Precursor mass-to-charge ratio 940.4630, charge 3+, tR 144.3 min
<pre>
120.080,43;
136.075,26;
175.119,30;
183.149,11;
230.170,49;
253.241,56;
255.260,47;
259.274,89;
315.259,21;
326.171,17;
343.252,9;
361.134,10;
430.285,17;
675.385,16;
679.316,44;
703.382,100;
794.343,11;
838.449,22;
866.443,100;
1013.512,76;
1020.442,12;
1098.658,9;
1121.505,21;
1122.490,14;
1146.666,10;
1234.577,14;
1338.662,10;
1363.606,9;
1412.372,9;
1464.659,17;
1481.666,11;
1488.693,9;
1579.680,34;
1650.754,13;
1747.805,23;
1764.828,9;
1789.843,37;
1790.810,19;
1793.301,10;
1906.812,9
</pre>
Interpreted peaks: 175.119 y1 +R, 679.316 y6, 794.343 y7 +D, 343.252 b1 +[+229.1629]-L, 430.285 b2 +S, 703.382 b5 +SGE, 866.443 b6 +Y, 1013.512 b7 +F, 1338.662 b10 +PID, 1020.442 y9-NH3, 1121.505 y10-NH3, 1234.577 y11-NH3, 1464.659 y13-NH3, 1579.680 y14-NH3, 1789.843 y16-NH3, 315.259 a1, 675.385 a5, 838.449 a6, 326.171 int PID, 361.134 int SSGE, 120.080 immonium F, 136.075 immonium Y, 230.170 intact tag
ID: [+229.1629]-LSSGEYFPIDTEITSRDC[+57.0215]GTVSR (90%)
Calculated monoisotopic mass: 2818.3646 Da | Precursor mass error: +0.9 ppm | Cleavages seen: 9 of 22 | Observed mass: 2818.367 Da

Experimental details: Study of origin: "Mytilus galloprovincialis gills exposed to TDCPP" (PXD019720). The sample comes from Mytilus galloprovincialis. Conditions of this sample: run type: fraction series; material: gills; mixed conditions: control, solvent control (acetone) and TDCPP 10 µg/L at 7 and 28 days; extract: high pH reversed-phase peptide fraction; fraction: fraction 4. The digesting enzyme was trypsin. Source instrument: LTQ Orbitrap Elite.